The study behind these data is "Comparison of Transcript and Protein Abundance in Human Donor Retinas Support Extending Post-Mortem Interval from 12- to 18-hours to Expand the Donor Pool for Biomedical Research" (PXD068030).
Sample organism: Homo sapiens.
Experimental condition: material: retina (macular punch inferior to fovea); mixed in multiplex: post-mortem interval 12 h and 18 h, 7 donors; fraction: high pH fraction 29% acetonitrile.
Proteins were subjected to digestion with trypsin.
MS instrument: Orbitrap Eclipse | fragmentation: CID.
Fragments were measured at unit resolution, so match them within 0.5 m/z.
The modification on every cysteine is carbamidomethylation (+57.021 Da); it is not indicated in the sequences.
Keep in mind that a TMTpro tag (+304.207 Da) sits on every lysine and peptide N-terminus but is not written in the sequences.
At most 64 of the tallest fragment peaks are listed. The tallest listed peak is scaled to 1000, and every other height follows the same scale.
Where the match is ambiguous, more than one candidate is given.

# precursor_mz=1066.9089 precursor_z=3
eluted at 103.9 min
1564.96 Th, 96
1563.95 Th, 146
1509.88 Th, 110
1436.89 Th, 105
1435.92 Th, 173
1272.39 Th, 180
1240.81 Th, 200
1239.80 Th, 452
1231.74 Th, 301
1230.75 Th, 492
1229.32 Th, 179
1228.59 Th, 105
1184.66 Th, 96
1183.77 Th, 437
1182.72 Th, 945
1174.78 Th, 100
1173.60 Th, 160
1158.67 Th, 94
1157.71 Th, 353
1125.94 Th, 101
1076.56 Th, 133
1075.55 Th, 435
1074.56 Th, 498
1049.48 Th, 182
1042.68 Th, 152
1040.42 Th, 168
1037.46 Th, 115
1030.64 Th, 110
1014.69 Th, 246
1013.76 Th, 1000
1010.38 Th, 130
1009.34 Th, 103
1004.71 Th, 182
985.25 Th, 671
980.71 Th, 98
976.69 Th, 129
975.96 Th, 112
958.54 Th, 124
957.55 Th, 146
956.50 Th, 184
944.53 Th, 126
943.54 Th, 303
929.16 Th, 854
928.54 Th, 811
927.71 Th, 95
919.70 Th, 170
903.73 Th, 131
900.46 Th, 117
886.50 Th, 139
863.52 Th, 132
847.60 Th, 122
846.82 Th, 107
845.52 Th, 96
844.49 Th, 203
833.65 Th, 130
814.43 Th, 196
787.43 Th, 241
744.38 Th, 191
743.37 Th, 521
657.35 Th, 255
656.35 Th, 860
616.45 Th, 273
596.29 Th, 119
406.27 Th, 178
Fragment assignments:
b1 406.27
b3 616.45
y6 656.35
y6 13C 657.35
y7 743.37
y7 13C 744.38
y8 814.43
b14-H2O²⁺ 919.70
b14²⁺ 928.54
b6 956.50
y18²⁺ 980.71
b15²⁺ 985.25
b16-H2O²⁺ 1004.71
y19²⁺ 1009.34
b16²⁺ 1013.76
y10 1074.56
y11 1173.60
y11 13C 1174.78
b8 1182.72
b8 13C 1183.77
b20²⁺ 1228.59
y12 1230.75
y12 13C 1231.74
b9 1239.80
b9 13C 1240.81
b21²⁺ 1272.39
b11 1435.92
b11 13C 1436.89
Best candidate: TPLPNEILGPVEQYLGVPYASPPTGER, very strong
Mods: only the fixed ones
Elemental formula: C140[13C]7H229N33[15N]2O44
Explained intensity: 61%
Backbone bonds with an ion: 13 of 26
Organism: Homo sapiens
Observed mass: 3197.705 Da
Residues the ladder does not order: P2-L3, P4-E6, P10-V11, E12-Y14, P18-Y19, P22-R27